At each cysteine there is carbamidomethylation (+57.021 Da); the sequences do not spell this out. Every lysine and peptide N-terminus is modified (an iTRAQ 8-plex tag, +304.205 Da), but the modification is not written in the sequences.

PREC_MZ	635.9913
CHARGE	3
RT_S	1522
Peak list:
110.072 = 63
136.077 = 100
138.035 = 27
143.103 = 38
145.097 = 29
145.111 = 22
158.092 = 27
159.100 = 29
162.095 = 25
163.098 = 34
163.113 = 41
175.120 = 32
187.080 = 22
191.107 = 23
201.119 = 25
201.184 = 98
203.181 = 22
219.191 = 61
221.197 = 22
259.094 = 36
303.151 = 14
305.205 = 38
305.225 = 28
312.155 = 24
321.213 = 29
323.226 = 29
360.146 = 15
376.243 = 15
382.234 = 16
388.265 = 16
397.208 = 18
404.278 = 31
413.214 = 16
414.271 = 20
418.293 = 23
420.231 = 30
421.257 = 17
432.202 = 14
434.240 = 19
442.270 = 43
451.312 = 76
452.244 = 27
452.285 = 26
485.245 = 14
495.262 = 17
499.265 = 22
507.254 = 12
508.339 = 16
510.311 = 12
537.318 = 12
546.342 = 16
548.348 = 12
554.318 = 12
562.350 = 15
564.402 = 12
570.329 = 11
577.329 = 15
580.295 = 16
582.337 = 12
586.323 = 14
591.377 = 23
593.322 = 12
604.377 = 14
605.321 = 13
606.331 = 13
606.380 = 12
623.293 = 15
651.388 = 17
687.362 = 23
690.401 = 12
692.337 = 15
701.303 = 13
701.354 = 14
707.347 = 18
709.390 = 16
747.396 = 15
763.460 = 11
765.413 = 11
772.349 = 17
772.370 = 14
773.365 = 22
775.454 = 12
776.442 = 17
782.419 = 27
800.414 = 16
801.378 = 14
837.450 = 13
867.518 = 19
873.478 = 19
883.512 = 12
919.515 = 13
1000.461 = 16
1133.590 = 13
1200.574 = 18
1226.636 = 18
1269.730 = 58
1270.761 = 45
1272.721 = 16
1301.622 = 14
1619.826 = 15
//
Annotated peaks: {"136.08": "Y immonium", "110.07": "H immonium", "442.27": "b1", "175.12": "y1", "158.09": "y1-NH3", "414.27": "a1", "1200.57": "y10", "397.21": "b4^2", "772.35": "y6", "1000.46": "y8", "577.33": "a2", "1301.62": "y11", "485.25": "y3", "605.32": "b2"}
Rank 1: HYTSLEVASEYFR
Probability correct: 99%
Alternative assignments: none in contention
Modified residues: only the fixed ones | Monoisotopic mass: 1904.9575 Da | Error: -2.9 ppm | Explained intensity: 18% | Bonds covered: 8 of 12 | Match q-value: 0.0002 | Order not shown by the fragments: E6-V7, A8-E10, Y11-F12

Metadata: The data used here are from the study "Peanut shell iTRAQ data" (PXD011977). The sample derives from Arachis hypogaea. Recorded for this sample: run type: fraction series; material: shell; extract: high-pH reversed-phase peptide fraction; itraq channels: mixed treatment conditions. Protein cleavage by trypsin. MS used: TripleTOF 5600.